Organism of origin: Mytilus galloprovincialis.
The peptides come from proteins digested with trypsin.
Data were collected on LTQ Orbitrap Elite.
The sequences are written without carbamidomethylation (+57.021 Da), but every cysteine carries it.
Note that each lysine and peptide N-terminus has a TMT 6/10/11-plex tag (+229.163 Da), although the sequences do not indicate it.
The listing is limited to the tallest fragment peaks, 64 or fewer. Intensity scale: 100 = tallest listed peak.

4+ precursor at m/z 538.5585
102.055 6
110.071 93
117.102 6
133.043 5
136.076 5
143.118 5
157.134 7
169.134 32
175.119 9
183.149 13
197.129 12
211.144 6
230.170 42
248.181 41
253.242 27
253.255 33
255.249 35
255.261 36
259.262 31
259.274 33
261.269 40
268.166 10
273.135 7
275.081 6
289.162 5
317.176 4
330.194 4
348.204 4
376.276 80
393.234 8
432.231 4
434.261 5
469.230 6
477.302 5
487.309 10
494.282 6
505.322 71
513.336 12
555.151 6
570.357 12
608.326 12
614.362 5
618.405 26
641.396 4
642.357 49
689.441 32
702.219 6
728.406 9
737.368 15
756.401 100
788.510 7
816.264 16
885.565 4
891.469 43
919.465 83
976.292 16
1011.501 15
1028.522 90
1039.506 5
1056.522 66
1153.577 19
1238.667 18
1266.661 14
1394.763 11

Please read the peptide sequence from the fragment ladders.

A precursor at m/z 538.5585 with charge 4+ means a neutral mass of 2150.205 Da.

y fragments, read from the C-terminus, starting with one water and one proton (19.018):
y1 376.276: +357.258 = K(+229.16)
y2 505.322: +129.046 = E
y3 618.405: +113.083 = L/I
y4 689.441: +71.036 = A
y5 788.510: +99.069 = V
y6 885.565: +97.055 = P
Taking the last y ion from MH+ leaves 1265.65 = a gap of unknown composition

With a proton (1.007) as the starting point, the b ladder from the N-terminus reads:
b2 434.261: +433.254 = a gap, perhaps F + G, after taking off the terminal +229.16
b4 642.357: +208.096 = a gap, perhaps A + H
b5 756.401: +114.044 = N
b6 919.465: +163.064 = Y
b7 1056.522: +137.057 = H
b8 1153.577: +97.055 = P
b9 1266.661: +113.084 = L/I

From these steps alone: <433.254><208.096>NYHPLPVALEK. Read L as L or I.

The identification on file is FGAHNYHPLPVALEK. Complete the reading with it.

[TMT6plex]-FG accounts for the 433.254 gap (calc. 433.253).
AH accounts for the 208.096 gap (calc. 208.096).
Calculated mass 2150.204 Da; observed 2150.205 Da.

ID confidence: 99%
What each peak is: imm E at 102.055, imm H at 110.071, imm Y at 136.076, internal PV-CO at 169.134, internal PL-CO at 183.149, internal PV at 197.129, internal PL at 211.144, cleaved tag at 230.170, internal PVA at 268.166, internal HPL at 348.204, y_1 at 376.276, b_2 at 434.261, a_3 at 477.302, y_2-H2O at 487.309, y_2 at 505.322, a_4 at 614.362, y_3 at 618.405, b_4 at 642.357, y_4 at 689.441, a_5 at 728.406, b_5 at 756.401, y_5 at 788.510, y_6 at 885.565, a_6 at 891.469, b_6 at 919.465, a_7 at 1028.522, b_7-NH3 at 1039.506, b_7 at 1056.522, b_8 at 1153.577, a_9 at 1238.667, b_9 at 1266.661